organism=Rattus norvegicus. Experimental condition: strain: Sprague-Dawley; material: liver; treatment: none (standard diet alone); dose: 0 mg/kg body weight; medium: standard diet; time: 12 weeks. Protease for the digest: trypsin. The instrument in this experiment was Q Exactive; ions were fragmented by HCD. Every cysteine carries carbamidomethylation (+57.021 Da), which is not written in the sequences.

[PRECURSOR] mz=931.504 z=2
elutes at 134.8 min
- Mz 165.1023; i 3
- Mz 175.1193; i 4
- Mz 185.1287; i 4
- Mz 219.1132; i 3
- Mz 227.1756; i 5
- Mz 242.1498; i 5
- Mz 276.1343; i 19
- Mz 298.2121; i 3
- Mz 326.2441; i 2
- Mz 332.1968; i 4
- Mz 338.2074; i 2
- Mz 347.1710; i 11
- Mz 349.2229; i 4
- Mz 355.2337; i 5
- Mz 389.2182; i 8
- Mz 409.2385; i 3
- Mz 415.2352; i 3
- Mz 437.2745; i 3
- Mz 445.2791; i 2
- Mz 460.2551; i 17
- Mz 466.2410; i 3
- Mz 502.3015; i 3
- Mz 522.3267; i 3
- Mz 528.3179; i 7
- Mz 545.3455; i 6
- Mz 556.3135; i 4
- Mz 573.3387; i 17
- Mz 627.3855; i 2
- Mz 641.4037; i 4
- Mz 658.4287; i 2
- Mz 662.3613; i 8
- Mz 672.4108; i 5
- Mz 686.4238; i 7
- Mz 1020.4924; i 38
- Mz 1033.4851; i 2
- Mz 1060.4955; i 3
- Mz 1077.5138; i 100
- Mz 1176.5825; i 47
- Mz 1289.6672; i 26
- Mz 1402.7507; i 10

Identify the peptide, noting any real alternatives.
* LAFQLLVGPCTPVQYR - 0.99

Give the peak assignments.
ion	m/z
y9	1077.5138
y10	1176.5825
y8	1020.4924
y11	1289.6672
int FQ	276.1343
b5	573.3387
b4	460.2551
int AFQ	347.1710
y12	1402.7507
int FQL	389.2182
y5	662.3613
b6	686.4238
a5	545.3455
int QLL	355.2337
int LL	227.1756
int QL	242.1498
b3	332.1968
b2	185.1287
y1	175.1193
b5-17	556.3135
y9-17	1060.4955
int FQLL	502.3015
int AF	219.1132
y3	466.2410
a6	658.4287
int LLV	326.2441

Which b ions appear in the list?
b2, b3, b4, b5 and b6.

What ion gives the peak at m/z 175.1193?
It is y1 at m/z 175.1193: the last residue (R), charge 1+.

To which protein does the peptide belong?
Flavin-containing monooxygenase 5 (Fmo5, Q8K4C0), residues 459 to 474.

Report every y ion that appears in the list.
y1, y3, y5, y8, y9, y10, y11 and y12.